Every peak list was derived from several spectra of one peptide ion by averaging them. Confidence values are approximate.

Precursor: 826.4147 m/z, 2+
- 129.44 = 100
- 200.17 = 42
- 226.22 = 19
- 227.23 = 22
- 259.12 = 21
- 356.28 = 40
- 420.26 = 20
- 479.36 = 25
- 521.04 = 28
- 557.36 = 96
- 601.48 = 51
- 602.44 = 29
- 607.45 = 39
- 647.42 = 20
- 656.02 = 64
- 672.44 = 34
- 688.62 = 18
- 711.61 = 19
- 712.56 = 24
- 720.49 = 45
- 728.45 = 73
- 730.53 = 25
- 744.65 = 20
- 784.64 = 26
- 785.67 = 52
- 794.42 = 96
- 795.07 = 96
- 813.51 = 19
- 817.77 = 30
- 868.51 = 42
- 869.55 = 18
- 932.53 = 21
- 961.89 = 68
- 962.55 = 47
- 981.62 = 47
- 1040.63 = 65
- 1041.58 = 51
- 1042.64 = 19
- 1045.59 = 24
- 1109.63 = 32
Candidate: VLEHQIM(+15.99)LDHSTGR, very strong, 99%
Molecular formula: C69H114N22O23S; Calculated mass: 1650.8148 Da; Cleavages seen: 8 of 13
Annotated peaks:
- 129.44 = 100 <?>
- 200.17 = 42 <?>
- 226.22 = 19 <?>
- 227.23 = 22 <?>
- 259.12 = 21 <?>
- 356.28 = 40 <?>
- 420.26 = 20 <y4>
- 479.36 = 25 <b4>
- 521.04 = 28 <?>
- 557.36 = 96 <y5>
- 601.48 = 51 <?>
- 602.44 = 29 <?>
- 607.45 = 39 <b5>
- 647.42 = 20 <?>
- 656.02 = 64 <y11²⁺>
- 672.44 = 34 <y6>
- 688.62 = 18 <?>
- 711.61 = 19 <?>
- 712.56 = 24 <?>
- 720.49 = 45 <b6>
- 728.45 = 73 <?>
- 730.53 = 25 <?>
- 744.65 = 20 <?>
- 784.64 = 26 <?>
- 785.67 = 52 <y7>
- 794.42 = 96 <?>
- 795.07 = 96 <?>
- 813.51 = 19 <?>
- 817.77 = 30 <prec-H2O²⁺>
- 868.51 = 42 <?>
- 869.55 = 18 <?>
- 932.53 = 21 <y8>
- 961.89 = 68 <?>
- 962.55 = 47 <?>
- 981.62 = 47 <?>
- 1040.63 = 65 <?>
- 1041.58 = 51 <?>
- 1042.64 = 19 <?>
- 1045.59 = 24 <y9>
- 1109.63 = 32 <?>

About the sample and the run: The sample under study is from Zea mays. The method of fragmentation was HCD. Low-resolution MS/MS; allow 0.5 m/z on fragment masses.